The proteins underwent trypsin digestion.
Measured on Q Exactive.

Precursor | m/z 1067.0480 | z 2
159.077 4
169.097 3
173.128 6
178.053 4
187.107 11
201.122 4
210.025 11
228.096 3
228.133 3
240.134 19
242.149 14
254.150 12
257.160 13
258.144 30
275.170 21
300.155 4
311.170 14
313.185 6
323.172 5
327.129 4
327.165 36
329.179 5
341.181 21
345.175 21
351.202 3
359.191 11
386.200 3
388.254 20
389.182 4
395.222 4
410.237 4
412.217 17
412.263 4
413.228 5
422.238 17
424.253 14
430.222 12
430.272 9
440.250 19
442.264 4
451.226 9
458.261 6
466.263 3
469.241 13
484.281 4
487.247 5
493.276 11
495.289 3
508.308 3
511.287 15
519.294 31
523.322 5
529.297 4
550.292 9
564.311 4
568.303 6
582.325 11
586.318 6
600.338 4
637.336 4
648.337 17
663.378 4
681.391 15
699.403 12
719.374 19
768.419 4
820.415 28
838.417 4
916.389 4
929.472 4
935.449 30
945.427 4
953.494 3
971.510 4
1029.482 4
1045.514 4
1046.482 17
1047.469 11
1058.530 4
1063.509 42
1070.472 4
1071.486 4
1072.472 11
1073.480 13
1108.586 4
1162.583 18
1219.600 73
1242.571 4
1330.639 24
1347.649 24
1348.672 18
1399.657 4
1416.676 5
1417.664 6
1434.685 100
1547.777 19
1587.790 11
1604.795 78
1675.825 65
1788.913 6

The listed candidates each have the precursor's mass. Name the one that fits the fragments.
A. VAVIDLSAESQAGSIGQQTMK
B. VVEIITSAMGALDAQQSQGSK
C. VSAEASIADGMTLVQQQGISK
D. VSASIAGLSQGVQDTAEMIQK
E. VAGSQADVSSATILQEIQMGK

Answer: D (VSASIAGLSQGVQDTAEMIQK). The matched b and y ions number 0 for A, 0 for B, 2 for C, 25 for D and 2 for E.

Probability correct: 99%
Fragment annotation:
m/z 159.077: int(SA)
m/z 169.097: b2-H2O
m/z 173.128: int(SI-CO)
m/z 187.107: b2
m/z 201.122: int(SI)
m/z 228.133: int(VQ)
m/z 240.134: b3-H2O
m/z 242.149: int(IQ)
m/z 257.160: y2-H2O
m/z 258.144: b3
m/z 275.170: y2
m/z 311.170: int(LSQ-H2O)
m/z 327.165: b4-H2O
m/z 329.179: int(LSQ)
m/z 345.175: b4
m/z 359.191: int(SASI)
m/z 386.200: int(GLSQ)
m/z 388.254: y3
m/z 440.250: b5-H2O
m/z 458.261: b5
m/z 511.287: b6-H2O
m/z 519.294: y4
m/z 529.297: b6
m/z 568.303: b7-H2O
m/z 586.318: b7
m/z 648.337: y5
m/z 681.391: b8-H2O
m/z 699.403: b8
m/z 719.374: y6
m/z 768.419: b9-H2O
m/z 820.415: y7
m/z 838.417: y16^2+
m/z 929.472: y18-H2O^2+
m/z 935.449: y8
m/z 953.494: b11-H2O
m/z 971.510: b11
m/z 1046.482: y9-NH3
m/z 1058.530: p-NH3^2+
m/z 1063.509: y9
m/z 1162.583: y10
m/z 1219.600: y11
m/z 1330.639: y12-NH3
m/z 1347.649: y12
m/z 1416.676: y13-H2O
m/z 1417.664: y13-NH3
m/z 1434.685: y13
m/z 1547.777: y14
m/z 1604.795: y15
m/z 1675.825: y16
m/z 1788.913: y17